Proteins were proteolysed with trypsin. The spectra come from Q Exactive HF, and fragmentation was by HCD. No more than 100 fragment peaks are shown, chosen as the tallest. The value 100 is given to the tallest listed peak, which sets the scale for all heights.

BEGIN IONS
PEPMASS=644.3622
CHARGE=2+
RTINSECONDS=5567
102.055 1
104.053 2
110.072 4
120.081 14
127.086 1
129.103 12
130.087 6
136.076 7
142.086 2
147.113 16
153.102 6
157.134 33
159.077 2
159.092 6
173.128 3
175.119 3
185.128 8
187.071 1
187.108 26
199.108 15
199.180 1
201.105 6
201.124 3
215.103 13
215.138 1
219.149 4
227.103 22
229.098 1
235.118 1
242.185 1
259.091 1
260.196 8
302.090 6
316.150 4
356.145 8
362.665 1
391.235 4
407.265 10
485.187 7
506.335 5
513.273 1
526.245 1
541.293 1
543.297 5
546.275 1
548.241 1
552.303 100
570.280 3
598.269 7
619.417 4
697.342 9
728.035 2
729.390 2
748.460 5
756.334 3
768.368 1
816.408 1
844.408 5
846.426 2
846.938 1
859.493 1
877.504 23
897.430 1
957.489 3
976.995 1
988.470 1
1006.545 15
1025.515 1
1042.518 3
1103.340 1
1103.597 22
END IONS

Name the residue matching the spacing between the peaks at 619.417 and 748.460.
The two peaks differ by 129.043; this matches glutamate (E), residue mass 129.043.

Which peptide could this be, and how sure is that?
AIPEEELVFLK (99%)

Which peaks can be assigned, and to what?
y1 at 147.11, y2 at 260.20, y3 at 407.27, y4 at 506.34, y5 at 619.42, y6 at 748.46, y7 at 877.50, y8 at 1006.55, y9 at 1103.60, y9 2+ at 552.30, b2 at 185.13, y1-H2O at 129.10, y1-NH3 at 130.09, y2-H2O at 242.19, y7-H2O at 859.49, y9-H2O 2+ at 543.30, a2 at 157.13, internal-PE-CO at 199.11, internal-PE at 227.10, internal-EE at 259.09, internal-PEE at 356.15, internal-PEEE at 485.19, internal-PEEEL at 598.27, internal-PEEELV at 697.34, imm. E at 102.06, imm. F at 120.08

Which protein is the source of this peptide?
CDPK-related kinase 6 (CRK6, Q9SG12), residues 441 to 451 (shared; other genes: 3).

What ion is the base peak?
Ion: y9 2+. m/z: 552.303. Corresponds to the last 9 residues (PEEELVFLK), charge 2+.

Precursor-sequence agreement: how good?
Error in ppm: -1.8 (calculated m/z 644.3634).

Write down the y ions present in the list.
y1, y2, y3, y4, y5, y6, y7, y8 and y9.